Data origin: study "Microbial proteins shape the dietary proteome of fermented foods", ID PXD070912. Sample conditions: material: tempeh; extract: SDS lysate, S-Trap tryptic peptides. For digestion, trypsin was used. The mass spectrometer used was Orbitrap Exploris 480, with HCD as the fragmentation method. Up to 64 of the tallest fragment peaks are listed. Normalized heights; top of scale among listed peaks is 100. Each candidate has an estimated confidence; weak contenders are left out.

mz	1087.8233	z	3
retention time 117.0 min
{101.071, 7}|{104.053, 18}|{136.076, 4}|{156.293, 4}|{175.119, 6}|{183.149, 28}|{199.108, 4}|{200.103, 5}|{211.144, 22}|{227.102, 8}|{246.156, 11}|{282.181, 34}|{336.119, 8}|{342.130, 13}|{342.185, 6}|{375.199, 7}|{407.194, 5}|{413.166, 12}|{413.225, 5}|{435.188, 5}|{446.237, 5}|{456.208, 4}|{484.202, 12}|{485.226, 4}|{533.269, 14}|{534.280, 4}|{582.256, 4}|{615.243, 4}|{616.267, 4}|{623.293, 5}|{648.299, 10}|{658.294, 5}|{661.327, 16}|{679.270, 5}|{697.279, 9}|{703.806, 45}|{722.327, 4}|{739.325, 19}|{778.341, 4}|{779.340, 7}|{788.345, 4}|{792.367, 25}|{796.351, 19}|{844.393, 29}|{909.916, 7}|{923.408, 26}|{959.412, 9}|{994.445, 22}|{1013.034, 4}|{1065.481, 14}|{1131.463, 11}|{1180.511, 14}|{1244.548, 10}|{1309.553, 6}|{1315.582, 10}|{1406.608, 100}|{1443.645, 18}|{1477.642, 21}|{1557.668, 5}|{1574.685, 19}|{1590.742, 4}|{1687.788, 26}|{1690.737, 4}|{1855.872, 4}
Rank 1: YGDVFDVYGDLAQMPIAPEDAAMMQSAEAR
Match probability: 99%
Calculated monoisotopic mass: 3260.4464 Da
Neutral mass: 3260.448 Da
Order not fixed by the main ion series: Y1-D3, G9-D10, P15-I16
What each peak is:
m/z 101.071: immonium Q
m/z 104.053: immonium M
m/z 136.076: immonium Y
m/z 175.119: y1
m/z 183.149: int(PI-CO)
m/z 199.108: int(PE-CO)
m/z 200.103: int(AQ)
m/z 211.144: int(PI)
m/z 227.102: int(PE)
m/z 246.156: y2
m/z 282.181: int(PIA)
m/z 336.119: b3
m/z 342.130: int(PED)
m/z 342.185: int(MPI)
m/z 375.199: y3
m/z 407.194: a4
m/z 413.166: int(APED)
m/z 413.225: int(MPIA)
m/z 435.188: b4
m/z 446.237: y4
m/z 484.202: int(PEDAA)
m/z 533.269: y5
m/z 582.256: b5
m/z 615.243: int(PEDAAM)
m/z 661.327: y6
m/z 679.270: b6-H2O
m/z 697.279: b6
m/z 703.806: y13^2
m/z 739.325: y14^2
m/z 778.341: b7-H2O
m/z 792.367: y7
m/z 796.351: b7
m/z 844.393: y16^2
m/z 909.916: y17^2
m/z 923.408: y8
m/z 959.412: b8
m/z 994.445: y9
m/z 1065.481: y10
m/z 1131.463: b10
m/z 1180.511: y11
m/z 1244.548: b11
m/z 1309.553: y12
m/z 1315.582: b12
m/z 1406.608: y13
m/z 1443.645: b13
m/z 1477.642: y14
m/z 1557.668: b14-NH3
m/z 1574.685: b14
m/z 1687.788: y16
m/z 1855.872: b17